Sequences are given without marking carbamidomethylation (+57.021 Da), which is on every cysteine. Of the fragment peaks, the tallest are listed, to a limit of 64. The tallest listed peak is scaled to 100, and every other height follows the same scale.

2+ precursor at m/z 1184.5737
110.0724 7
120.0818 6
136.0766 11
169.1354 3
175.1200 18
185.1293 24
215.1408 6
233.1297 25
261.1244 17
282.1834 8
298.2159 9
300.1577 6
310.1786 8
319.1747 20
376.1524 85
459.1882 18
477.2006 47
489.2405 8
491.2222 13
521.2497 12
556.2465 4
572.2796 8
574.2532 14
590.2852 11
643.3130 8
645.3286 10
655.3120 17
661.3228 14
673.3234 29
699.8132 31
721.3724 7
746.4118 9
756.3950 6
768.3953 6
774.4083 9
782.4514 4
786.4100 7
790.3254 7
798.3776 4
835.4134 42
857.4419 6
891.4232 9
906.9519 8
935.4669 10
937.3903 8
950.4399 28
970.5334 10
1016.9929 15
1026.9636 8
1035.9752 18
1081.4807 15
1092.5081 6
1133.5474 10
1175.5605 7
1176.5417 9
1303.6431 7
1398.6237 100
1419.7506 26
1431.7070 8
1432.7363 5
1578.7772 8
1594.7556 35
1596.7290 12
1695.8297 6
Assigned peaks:
136.0766 imm. Y
175.1200 y1
185.1293 b2
233.1297 int. PY-28
261.1244 int. PY
282.1834 int. ALP
298.2159 b3
376.1524 int. PYD
477.2006 int. PYDT
489.2405 int. LPYD
521.2497 y4
574.2532 int. PYDTP
673.3234 int. PYDTPV
699.8132 y12(2+)
721.3724 y6
746.4118 a7
756.3950 b7-18
774.4083 b7
835.4134 y7
950.4399 y8
970.5334 b9
1026.9636 y18-18(2+)
1035.9752 y18(2+)
1081.4807 y9
1092.5081 y19(2+)
1175.5605 p-18(2+)
1398.6237 y12
1594.7556 y14
Likeliest peptide: LALPYDTPVPGYMN[Deamidated]NTVNTMR 98%
Modified residues: deamidation on N14 | Calculated mass: 2367.1239 Da | Intensity explained: 65% | Cleavages seen: 10 of 20 | Protein: Glycogen phosphorylase, liver form (PYGL, P06737) | Residues: 223-243 | Species: Homo sapiens

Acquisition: The sample under study is from Homo sapiens. The sample: method: Q Exactive, LC-MS/MS. Fragmentation: HCD.